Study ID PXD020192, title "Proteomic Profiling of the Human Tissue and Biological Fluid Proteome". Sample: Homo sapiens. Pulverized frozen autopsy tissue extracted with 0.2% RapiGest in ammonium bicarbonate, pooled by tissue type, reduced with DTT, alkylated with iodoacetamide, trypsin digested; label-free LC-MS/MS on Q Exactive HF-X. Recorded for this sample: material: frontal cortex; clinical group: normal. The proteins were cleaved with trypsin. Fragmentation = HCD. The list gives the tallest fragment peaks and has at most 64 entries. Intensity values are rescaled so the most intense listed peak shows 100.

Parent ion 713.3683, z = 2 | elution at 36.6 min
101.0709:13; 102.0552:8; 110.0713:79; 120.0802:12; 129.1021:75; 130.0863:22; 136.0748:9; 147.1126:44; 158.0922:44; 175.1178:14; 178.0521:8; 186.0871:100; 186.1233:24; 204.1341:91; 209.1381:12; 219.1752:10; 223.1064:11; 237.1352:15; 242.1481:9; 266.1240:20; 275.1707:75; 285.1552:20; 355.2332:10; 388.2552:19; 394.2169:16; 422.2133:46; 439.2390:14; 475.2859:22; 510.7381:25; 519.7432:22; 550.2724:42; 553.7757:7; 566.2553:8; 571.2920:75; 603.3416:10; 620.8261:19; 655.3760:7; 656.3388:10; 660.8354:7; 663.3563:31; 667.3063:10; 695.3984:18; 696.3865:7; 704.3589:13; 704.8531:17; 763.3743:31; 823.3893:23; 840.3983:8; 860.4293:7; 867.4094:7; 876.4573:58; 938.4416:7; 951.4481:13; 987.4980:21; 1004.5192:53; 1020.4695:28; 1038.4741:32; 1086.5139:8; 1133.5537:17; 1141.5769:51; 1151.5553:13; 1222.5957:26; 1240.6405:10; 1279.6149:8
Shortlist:
#1 [+57.0215]-GAVHQLC[+57.0215]QSLAGK, more likely than not
Peak identities:
101.0709	imm Q
110.0713	imm H
129.1021	y1-H2O+
130.0863	y1-NH3+
147.1126	y1+
158.0922	a2+
186.0871	b2+
186.1233	y2-H2O+
204.1341	y2+
209.1381	VH-CO internal
237.1352	VH internal
242.1481	QL internal
266.1240	HQ internal
275.1707	y3+
285.1552	b3+
388.2552	y4+
394.2169	a4+
422.2133	b4+
475.2859	y5+
510.7381	b9-H2O++
519.7432	b9++
550.2724	b5+
571.2920	y10++
603.3416	y6+
620.8261	y11++
656.3388	y12++
663.3563	b6+
704.3589	parent-H2O++
704.8531	parent-NH3++
763.3743	y7+
823.3893	b7+
876.4573	y8+
951.4481	b8+
987.4980	y9-NH3+
1004.5192	y9+
1020.4695	b9-H2O+
1038.4741	b9+
1133.5537	b10-H2O+
1141.5769	y10+
1151.5553	b10+
1222.5957	b11+
1240.6405	y11+
1279.6149	b12+